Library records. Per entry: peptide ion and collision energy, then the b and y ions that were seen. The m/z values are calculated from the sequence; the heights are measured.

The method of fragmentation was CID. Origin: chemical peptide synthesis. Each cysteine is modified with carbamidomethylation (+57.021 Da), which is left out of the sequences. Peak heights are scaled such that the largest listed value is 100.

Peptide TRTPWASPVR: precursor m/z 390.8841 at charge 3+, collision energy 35
897.4577;1 b(8)
800.4050;3 b(7)
715.3886;1 y(6)
713.3729;16 b(6)
642.3358;15 b(5)
535.2987;2 y(9)++
529.3093;25 y(5)
498.7667;6 b(9)++
458.2722;61 y(4)
457.2481;7 y(8)++
456.2565;10 b(4)
449.2325;2 b(8)++
406.7243;3 y(7)++
400.7061;48 b(7)++
371.2401;62 y(3)
359.2037;10 b(3)
357.1901;100 b(6)++
321.6715;67 b(5)++
274.1874;6 y(2)
265.1583;17 y(5)++
258.1561;3 b(2)
229.6397;46 y(4)++
186.1237;16 y(3)++
180.1055;1 b(3)++
175.1190;6 y(1)

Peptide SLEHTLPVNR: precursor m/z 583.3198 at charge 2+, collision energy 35
1078.6003;1 y(9)
991.5208;3 b(9)
965.5163;8 y(8)
877.4778;2 b(8)
836.4737;22 y(7)
778.4094;1 b(7)
699.4148;77 y(6)
681.3566;32 b(6)
598.3671;52 y(5)
568.2725;27 b(5)
539.8038;7 y(9)++
496.2640;1 b(9)++
485.2831;100 y(4)
483.2618;20 y(8)++
467.2249;21 b(4)
439.2425;8 b(8)++
418.7405;53 y(7)++
389.7083;1 b(7)++
388.2303;2 y(3)
350.2110;3 y(6)++
330.1660;1 b(3)
299.6872;1 y(5)++
289.1619;2 y(2)
284.6399;1 b(5)++
201.1234;3 b(2)
175.1190;1 y(1)

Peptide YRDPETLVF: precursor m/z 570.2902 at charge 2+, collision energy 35
976.5098;1 y(8)
974.4942;12 b(8)
875.4258;15 b(7)
820.4087;1 y(7)
762.3417;2 b(6)
705.3818;1 y(6)
661.2940;2 b(5)
608.3290;1 y(5)
487.7507;100 b(8)++
438.2165;16 b(7)++
435.1987;1 b(3)
381.6745;1 b(6)++
378.2387;1 y(3)
331.1506;1 b(5)++
320.1717;1 b(2)
266.6294;1 b(4)++
265.1547;5 y(2)
166.0863;2 y(1)

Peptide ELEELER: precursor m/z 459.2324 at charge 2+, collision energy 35
788.4149;1 y(6)
743.3458;2 b(6)
675.3308;25 y(5)
614.3032;2 b(5)
546.2882;54 y(4)
501.2191;2 b(4)
417.2456;91 y(3)
394.7111;1 y(6)++
372.1765;9 b(3)
338.1690;19 y(5)++
304.1616;100 y(2)
273.6477;1 y(4)++
243.1339;9 b(2)
175.1190;40 y(1)

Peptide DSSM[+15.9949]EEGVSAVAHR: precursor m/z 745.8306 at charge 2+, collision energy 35
1316.5424;16 b(13)
1288.5950;2 y(12)
1201.5630;3 y(11)
1179.4834;6 b(12)
1108.4463;14 b(11)
1054.5276;23 y(10)
1009.3779;6 b(10)
938.3408;5 b(9)
925.4850;46 y(9)
851.3087;20 b(8)
796.4424;87 y(8)
752.2404;2 b(7)
739.4210;14 y(7)
695.2189;15 b(6)
688.3171;86 y(13)++
658.7748;4 b(13)++
644.8011;38 y(12)++
640.3525;100 y(6)
601.2852;12 y(11)++
566.1763;10 b(5)
553.3205;32 y(5)
482.2834;38 y(4)
463.2462;2 y(9)++
437.1337;3 b(4)
383.2150;62 y(3)
370.2141;3 y(7)++
312.1779;16 y(2)
290.0983;2 b(3)

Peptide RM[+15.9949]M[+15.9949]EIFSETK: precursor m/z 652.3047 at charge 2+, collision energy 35
1157.4966;22 b(9)
1147.5010;2 y(9)
1056.4489;83 b(8)
1000.4656;2 y(8)
927.4063;11 b(7)
853.4302;1 y(7)
840.3743;21 b(6)
724.3876;14 y(6)
693.3058;16 b(5)
611.3035;100 y(5)
580.2218;17 b(4)
579.2519;16 b(9)++
528.7281;2 b(8)++
464.2351;20 y(4)
464.2068;20 b(7)++
451.1792;1 b(3)
420.6908;1 b(6)++
377.2031;4 y(3)
347.1566;1 b(5)++
306.1554;1 y(5)++
304.1438;1 b(2)
248.1605;60 y(2)

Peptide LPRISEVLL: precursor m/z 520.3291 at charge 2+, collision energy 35
926.5670;1 y(8)
908.5564;21 b(8)
829.5142;1 y(7)
795.4723;58 b(7)
696.4039;5 b(6)
673.4131;1 y(6)
567.3613;1 b(5)
560.3290;1 y(5)
480.3293;2 b(4)
473.2970;1 y(4)
463.7871;2 y(8)++
454.7818;100 b(8)++
398.2398;31 b(7)++
367.2452;3 b(3)
348.7056;1 b(6)++
344.2544;1 y(3)
245.1860;15 y(2)
211.1441;1 b(2)

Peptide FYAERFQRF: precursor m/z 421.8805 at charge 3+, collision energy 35
814.3882;1 b(6)
753.4155;1 y(5)
667.3198;1 b(5)
597.3143;1 y(4)
558.7829;18 y(8)++
511.2187;1 b(4)
477.2512;100 y(7)++
471.7271;1 b(7)++
450.2459;1 y(3)
441.7327;4 y(6)++
407.6978;1 b(6)++
382.1761;1 b(3)
377.2114;1 y(5)++
334.1635;1 b(5)++
322.1874;1 y(2)
311.1390;8 b(2)
225.6266;1 y(3)++
166.0863;1 y(1)

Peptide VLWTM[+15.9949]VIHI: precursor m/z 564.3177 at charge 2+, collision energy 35
1028.5597;1 y(8)
996.5335;1 b(8)
915.4757;60 y(7)
859.4746;12 b(7)
746.3906;4 b(6)
729.3964;24 y(6)
647.3221;6 b(5)
628.3487;11 y(5)
514.7835;7 y(8)++
500.2867;6 b(4)
498.7704;12 b(8)++
481.3133;9 y(4)
458.2415;100 y(7)++
399.2391;6 b(3)
382.2449;6 y(3)
365.2018;1 y(6)++
269.1608;14 y(2)
241.1603;1 y(4)++
213.1598;15 b(2)

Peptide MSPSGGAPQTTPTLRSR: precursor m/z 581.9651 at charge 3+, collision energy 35
1015.4513;1 b(11)
931.5320;1 y(8)
914.4036;1 b(10)
830.4843;1 y(7)
813.3560;2 b(9)
806.9237;21 y(16)++
763.4077;100 y(15)++
729.4366;1 y(6)
714.8813;11 y(14)++
685.2974;1 b(8)
671.3653;12 y(13)++
642.8546;12 y(12)++
632.3839;1 y(5)
614.3439;2 y(11)++
588.2446;1 b(7)
578.8253;1 y(10)++
531.3362;1 y(4)
530.2989;1 y(9)++
517.2075;1 b(6)
466.2696;1 y(8)++
460.1860;2 b(5)
418.2521;1 y(3)
415.7458;1 y(7)++
403.1646;1 b(4)
365.2219;1 y(6)++
316.1326;1 b(3)
266.1717;1 y(4)++
262.1510;1 y(2)
219.0798;7 b(2)
209.6297;1 y(3)++
175.1190;1 y(1)

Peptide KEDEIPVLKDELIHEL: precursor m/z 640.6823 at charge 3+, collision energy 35
1547.8679;1 y(13)
1522.8363;1 b(13)
1418.8253;1 y(12)
1409.7522;1 b(12)
1305.7413;7 y(11)
1296.6682;1 b(11)
1208.6885;1 y(10)
1167.6256;1 b(10)
1109.6201;6 y(9)
1052.5986;4 b(9)
996.5360;15 y(8)
924.5037;37 b(8)
896.4724;100 y(15)++
894.9725;7 b(15)++
868.4411;41 y(7)
831.9510;53 y(14)++
830.4512;74 b(14)++
811.4196;32 b(7)
774.4376;15 y(13)++
761.9218;42 b(13)++
753.4141;14 y(6)
712.3512;8 b(6)
709.9163;18 y(12)++
705.3798;11 b(12)++
653.3743;28 y(11)++
648.8377;3 b(11)++
624.3715;14 y(5)
615.2985;38 b(5)
604.8479;4 y(10)++
584.3164;21 b(10)++
555.3137;10 y(9)++
526.8030;3 b(9)++
511.2875;11 y(4)
502.2144;6 b(4)
498.7717;16 y(8)++
462.7555;1 b(8)++
434.7242;1 y(7)++
398.2034;30 y(3)
377.2107;1 y(6)++
373.1718;5 b(3)
356.6792;8 b(6)++
308.1529;1 b(5)++
261.1445;3 y(2)
258.1448;4 b(2)
256.1474;1 y(4)++
187.0895;1 b(3)++